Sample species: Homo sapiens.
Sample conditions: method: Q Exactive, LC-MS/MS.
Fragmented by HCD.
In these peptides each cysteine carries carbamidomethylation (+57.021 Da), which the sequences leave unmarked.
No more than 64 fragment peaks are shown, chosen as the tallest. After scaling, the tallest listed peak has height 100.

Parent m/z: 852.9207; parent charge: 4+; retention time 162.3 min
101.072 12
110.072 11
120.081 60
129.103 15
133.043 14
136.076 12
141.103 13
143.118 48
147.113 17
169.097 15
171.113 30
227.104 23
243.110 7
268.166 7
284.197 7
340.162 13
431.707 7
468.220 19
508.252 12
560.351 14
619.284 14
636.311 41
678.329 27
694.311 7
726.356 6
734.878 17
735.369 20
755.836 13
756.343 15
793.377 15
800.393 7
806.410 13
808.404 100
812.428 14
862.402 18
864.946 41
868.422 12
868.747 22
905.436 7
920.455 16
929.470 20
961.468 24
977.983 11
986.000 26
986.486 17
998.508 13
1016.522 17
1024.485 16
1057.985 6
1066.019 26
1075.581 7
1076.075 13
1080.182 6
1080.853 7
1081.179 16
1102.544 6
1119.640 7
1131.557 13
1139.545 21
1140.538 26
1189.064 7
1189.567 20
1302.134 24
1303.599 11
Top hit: AVPAPNQQPEVFCNQIFINNEWHDAVSRK - 99%
Modifications: only the fixed ones; Elemental formula: C151H226N44O45S; Theoretical neutral mass: 3407.6469 Da; Protein match: Aldehyde dehydrogenase, mitochondrial (ALDH2, P05091); Location: 24-52; Measured neutral mass: 3407.654 Da; Order not fixed by the main ion series: A1-V2, A4-Q8, P9-E10, N14-Q15, N19-E21, H23-D24, A25-R28
Fragment annotation:
* 101.072 = immonium Q
* 110.072 = immonium H
* 120.081 = immonium F
* 129.103 = y1-H2O+
* 133.043 = immonium C(cam)
* 141.103 = internal-PA-CO
* 143.118 = a2+
* 147.113 = y1+
* 169.097 = internal-PA
* 171.113 = b2+
* 227.104 = internal-PE
* 243.110 = internal-NQ
* 268.166 = b3+
* 340.162 = internal-PNQ
* 468.220 = internal-PNQQ
* 508.252 = internal-PAPNQ
* 560.351 = y5+
* 636.311 = internal-PAPNQQ
* 678.329 = y11++
* 726.356 = y12-NH3++
* 734.878 = y12++
* 806.410 = b8+
* 808.404 = y13++
* 812.428 = y7+
* 864.946 = y14++
* 868.422 = y21+++
* 920.455 = y15-NH3++
* 986.000 = y16++
* 998.508 = y8+
* 1066.019 = y17++
* 1080.182 = y27+++
* 1139.545 = y18++
* 1189.064 = y19++
* 1302.134 = y21++